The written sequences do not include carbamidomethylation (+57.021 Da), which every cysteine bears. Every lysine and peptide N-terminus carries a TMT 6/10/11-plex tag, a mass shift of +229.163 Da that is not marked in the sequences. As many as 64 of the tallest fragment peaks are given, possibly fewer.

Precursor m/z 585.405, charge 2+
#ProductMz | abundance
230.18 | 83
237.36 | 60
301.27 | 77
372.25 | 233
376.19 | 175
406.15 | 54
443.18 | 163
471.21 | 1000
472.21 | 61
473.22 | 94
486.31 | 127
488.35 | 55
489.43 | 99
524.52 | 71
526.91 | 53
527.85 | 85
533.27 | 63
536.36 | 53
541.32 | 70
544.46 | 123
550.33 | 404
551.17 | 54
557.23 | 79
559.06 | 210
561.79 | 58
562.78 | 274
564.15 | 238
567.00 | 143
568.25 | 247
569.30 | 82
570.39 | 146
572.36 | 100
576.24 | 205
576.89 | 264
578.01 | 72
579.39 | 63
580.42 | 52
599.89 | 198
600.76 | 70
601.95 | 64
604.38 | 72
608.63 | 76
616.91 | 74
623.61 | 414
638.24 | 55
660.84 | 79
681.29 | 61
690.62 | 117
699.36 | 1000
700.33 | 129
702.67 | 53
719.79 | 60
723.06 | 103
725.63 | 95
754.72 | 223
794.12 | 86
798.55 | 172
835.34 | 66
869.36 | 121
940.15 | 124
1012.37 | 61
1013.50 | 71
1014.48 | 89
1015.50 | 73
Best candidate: AAVPILK (fairly confident)
Molecular formula: C50[13C]8H102N10[15N]2O12; Explained intensity: 44%; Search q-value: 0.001; Taxon: Mus musculus; Measured neutral mass: 1168.795 Da
Annotated peaks: 301.27 b1; 372.25 b2; 376.19 y1; 443.18 a3; 471.21 b3; 550.33 b4-H2O; 551.17 b4-H2O M+1; 568.25 b4; 569.30 b4 M+1; 576.24 prec-H2O 2+; 681.29 b5; 699.36 y4; 700.33 y4 M+1; 798.55 y5; 869.36 y6

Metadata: The sample originates from Mus musculus. The proteins were cleaved with trypsin. The technique used to fragment the peptides was CID. The fragment scans are low resolution (about ±0.5 m/z).